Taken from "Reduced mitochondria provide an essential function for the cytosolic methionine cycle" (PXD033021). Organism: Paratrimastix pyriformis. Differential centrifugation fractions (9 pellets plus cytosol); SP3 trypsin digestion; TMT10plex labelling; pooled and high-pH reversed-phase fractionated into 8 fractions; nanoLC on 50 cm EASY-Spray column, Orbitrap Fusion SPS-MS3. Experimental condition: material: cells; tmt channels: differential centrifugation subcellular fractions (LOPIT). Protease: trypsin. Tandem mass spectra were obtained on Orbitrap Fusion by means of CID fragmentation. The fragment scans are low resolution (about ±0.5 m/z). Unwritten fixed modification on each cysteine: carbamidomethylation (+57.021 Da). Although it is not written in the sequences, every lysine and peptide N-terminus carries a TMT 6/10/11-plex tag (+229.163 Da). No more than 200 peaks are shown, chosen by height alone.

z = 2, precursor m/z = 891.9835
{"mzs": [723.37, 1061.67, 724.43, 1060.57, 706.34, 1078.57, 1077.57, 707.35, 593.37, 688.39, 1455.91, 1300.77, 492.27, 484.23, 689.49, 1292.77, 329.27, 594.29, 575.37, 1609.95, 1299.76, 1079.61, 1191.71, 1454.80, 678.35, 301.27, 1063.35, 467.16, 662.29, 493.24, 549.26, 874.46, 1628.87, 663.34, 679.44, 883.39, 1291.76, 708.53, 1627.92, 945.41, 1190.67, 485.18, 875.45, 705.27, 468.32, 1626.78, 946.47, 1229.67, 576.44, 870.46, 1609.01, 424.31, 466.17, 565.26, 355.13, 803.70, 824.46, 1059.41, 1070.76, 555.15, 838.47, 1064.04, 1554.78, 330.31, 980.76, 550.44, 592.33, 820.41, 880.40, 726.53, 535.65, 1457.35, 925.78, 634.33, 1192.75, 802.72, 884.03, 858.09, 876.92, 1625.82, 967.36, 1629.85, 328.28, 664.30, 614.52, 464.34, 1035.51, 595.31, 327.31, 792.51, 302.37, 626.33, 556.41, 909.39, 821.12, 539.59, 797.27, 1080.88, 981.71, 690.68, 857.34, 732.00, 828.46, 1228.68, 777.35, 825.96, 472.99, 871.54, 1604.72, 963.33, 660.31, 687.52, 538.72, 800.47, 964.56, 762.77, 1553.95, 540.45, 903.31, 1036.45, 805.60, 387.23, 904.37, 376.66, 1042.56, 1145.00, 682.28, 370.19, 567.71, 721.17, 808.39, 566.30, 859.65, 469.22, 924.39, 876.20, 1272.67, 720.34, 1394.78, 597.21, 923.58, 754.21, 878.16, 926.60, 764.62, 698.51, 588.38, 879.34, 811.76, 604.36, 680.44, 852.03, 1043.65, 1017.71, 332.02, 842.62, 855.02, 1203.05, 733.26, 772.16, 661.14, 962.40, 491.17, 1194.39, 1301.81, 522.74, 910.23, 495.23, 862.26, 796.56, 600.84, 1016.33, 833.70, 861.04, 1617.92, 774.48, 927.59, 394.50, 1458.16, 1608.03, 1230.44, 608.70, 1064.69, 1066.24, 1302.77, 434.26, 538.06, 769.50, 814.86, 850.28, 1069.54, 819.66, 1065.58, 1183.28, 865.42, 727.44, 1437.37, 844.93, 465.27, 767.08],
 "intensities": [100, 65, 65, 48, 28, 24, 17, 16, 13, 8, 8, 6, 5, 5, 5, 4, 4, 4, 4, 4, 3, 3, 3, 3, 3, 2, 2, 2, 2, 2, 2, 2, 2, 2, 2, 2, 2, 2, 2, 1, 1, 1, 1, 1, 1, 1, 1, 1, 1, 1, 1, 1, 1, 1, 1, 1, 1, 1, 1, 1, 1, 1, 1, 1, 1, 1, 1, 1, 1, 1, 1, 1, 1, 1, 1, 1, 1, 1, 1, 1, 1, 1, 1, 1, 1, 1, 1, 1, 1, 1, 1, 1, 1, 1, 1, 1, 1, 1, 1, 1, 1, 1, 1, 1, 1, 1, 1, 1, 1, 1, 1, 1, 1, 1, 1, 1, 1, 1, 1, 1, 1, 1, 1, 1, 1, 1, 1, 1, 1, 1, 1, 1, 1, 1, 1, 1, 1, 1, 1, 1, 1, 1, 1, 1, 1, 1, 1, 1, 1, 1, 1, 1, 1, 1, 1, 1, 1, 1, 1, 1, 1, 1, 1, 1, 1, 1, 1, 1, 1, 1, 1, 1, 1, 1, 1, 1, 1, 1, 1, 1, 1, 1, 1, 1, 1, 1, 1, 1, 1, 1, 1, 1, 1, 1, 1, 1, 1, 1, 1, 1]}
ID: VYTIPAADPAAPPDR 99%
PTMs: only the fixed ones | Precursor mass error: +0.5 ppm | Explained intensity: 48% | Bond coverage: 6 of 14 | Protein's organism: Paratrimastix pyriformis | Measured neutral mass: 1781.952 Da | Cleavage: one end was not made by the enzyme
Peak labels:
301.27 → a1
329.27 → b1
467.16 → y4-17
484.23 → y4
485.18 → y4 iso1
492.27 → b2
493.24 → b2 iso1
575.37 → b3-18
576.44 → b3-18 iso1
593.37 → b3
594.29 → b3 iso1
678.35 → a4
688.39 → b4-18
689.49 → b4-18 iso1
706.34 → y7-17 or b4
723.37 → y7
1060.57 → b8
1077.57 → y11
1299.76 → b11
1454.80 → y14